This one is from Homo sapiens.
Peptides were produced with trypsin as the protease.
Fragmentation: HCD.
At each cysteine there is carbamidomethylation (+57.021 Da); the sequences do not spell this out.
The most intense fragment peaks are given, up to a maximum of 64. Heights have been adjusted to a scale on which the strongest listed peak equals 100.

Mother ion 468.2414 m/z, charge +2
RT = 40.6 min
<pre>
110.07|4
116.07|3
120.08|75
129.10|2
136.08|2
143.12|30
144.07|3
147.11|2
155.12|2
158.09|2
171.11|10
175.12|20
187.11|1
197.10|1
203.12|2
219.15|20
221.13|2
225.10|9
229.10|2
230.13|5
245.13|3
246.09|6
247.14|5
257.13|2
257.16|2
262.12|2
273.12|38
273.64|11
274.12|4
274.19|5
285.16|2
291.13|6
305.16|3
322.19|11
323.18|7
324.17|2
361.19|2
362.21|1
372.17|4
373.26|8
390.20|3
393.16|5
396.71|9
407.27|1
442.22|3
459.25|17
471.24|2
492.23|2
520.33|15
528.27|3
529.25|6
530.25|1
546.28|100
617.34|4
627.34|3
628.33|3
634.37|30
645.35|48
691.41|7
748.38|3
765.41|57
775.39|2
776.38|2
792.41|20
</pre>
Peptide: [Acetyl]-TFVSHFR
Est. probability: 99%
Chemical formula: C44H62N12O11
Mass error: +2.3 ppm
Explained intensity: 67%
Backbone bonds with an ion: 6 of 6
Protein match: N-acetylglucosamine-1-phosphodiester alpha-N-acetylglucosaminidase (NAGPA, Q9UK23)
Position in protein: 80-86
Organism: Homo sapiens
Measured neutral mass: 934.468 Da
Peak assignments: 110.07: immonium H, 116.07: a1, 120.08: immonium F, 144.07: b1, 158.09: y1-NH3, 175.12: y1, 187.11: int. VS, 197.10: int. SH-CO, 219.15: int. FV-CO, 225.10: int. SH, 247.14: int. FV, 273.12: b2-H2O, 273.64: y4^2+, 291.13: b2, 305.16: y2-NH3, 322.19: y2, 323.18: y5^2+, 324.17: int. VSH, 362.21: a3, 372.17: int. SHF, 390.20: b3, 396.71: y6^2+, 442.22: y3-NH3, 459.25: y3, 471.24: int. FVSH, 528.27: y4-H2O, 529.25: y4-NH3, 546.28: y4, 627.34: y5-H2O, 628.33: y5-NH3, 645.35: y5, 775.39: y6-NH3, 792.41: y6